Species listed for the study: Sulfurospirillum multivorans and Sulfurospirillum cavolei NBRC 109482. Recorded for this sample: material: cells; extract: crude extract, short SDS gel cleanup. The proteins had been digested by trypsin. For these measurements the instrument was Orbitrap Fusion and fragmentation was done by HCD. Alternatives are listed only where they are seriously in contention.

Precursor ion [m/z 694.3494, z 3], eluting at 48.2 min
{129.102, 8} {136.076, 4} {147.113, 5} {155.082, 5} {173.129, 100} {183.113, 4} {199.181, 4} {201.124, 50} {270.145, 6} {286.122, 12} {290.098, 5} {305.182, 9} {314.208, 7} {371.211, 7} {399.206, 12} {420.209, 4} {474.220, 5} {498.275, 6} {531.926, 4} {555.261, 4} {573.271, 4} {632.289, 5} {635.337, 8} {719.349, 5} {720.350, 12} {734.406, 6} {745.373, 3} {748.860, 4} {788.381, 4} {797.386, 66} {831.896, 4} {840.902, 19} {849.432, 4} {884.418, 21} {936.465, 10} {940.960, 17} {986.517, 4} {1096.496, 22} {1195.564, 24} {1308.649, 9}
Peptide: SIISSPGMIVC[+57.0215]SDVSKDGTK
Assignment confidence: very high, 99%
PTMs: carbamidomethylation on C11
Elemental formula: C86H149N23O32S2
Backbone bonds with an ion: 16 of 19
Measured neutral mass: 2080.026 Da
Residues the ladder does not order: S1-I2, S15-K16, G18-T19
Fragment ions:
147.11	y1
305.18	y3
420.21	y4
635.34	y6
734.41	y7
849.43	y8
936.47	y9
1096.50	y10
1195.56	y11
1308.65	y12
720.35	y13^2+
748.86	y14^2+
797.39	y15^2+
840.90	y16^2+
884.42	y17^2+
940.96	y18^2+
201.12	b2
314.21	b3
129.10	y1-H2O
788.38	y15-H2O^2+
831.90	y16-H2O^2+
183.11	b2-H2O
173.13	a2
155.08	internal PG
286.12	internal PGM
399.21	internal PGMI
498.28	internal PGMIV